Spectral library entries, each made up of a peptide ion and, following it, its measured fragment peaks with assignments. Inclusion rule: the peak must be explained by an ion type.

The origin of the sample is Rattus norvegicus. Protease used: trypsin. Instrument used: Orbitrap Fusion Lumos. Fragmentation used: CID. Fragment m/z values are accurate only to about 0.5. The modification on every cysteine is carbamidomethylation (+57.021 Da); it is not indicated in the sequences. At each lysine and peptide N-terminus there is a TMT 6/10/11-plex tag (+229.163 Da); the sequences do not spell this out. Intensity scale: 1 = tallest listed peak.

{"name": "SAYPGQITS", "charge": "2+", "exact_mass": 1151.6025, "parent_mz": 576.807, "ions": [[207.1,0.13,"y2"],[320.2,0.07,"y3"],[551.3,1.00,"b3"],[552.2,0.04,"b3 M+1"],[567.8,0.56,"precursor-H2O²⁺"],[602.3,0.89,"y6"],[833.4,0.36,"b6"],[946.5,0.70,"b7"],[947.5,0.03,"b7 M+1"]]}
ID confidence: firm